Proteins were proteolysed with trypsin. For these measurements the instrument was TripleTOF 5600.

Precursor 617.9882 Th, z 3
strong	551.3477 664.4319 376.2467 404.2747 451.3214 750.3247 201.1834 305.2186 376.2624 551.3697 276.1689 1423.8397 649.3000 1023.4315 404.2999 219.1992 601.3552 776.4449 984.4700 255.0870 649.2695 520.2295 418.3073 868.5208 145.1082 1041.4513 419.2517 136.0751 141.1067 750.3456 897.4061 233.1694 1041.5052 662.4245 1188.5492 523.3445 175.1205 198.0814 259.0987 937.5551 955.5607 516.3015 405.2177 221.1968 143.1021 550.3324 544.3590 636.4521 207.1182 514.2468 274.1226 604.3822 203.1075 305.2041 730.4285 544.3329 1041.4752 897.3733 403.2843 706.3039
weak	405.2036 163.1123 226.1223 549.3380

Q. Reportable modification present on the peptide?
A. Yes, this peptide has an iTRAQ 8-plex tag on the N-terminus.

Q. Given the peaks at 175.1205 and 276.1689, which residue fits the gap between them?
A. Gap: 101.0484 | Match: threonine (T) | Residue mass: 101.0477

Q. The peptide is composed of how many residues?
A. Peptide length = 13 residues.

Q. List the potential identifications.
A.
1. (+304.21)-VFLFGSFTEDETR - 99%

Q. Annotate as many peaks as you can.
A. 175.12 = y1, 276.17 = y2, 405.20 = y3, 203.11 = y3++, 520.23 = y4, 649.27 = y5, 750.32 = y6, 897.41 = y7, 1041.45 = y9, 404.27 = b1, 551.35 = b2, 664.43 = b3, 868.52 = b5, 955.56 = b6, 1023.43 = y9-H2O, 937.56 = b6-H2O, 523.34 = a2

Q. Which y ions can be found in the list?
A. y1, y2, y3, y4, y5, y6, y7 and y9.

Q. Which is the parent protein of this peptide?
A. Ubiquitin carboxyl-terminal hydrolase (Ahy_A03g016051, A0A445E245), residues 6 to 18; the same sequence is also encoded elsewhere (other genes: 1).

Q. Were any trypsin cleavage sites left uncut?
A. None present.

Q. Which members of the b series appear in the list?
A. b1, b2, b3, b5 and b6.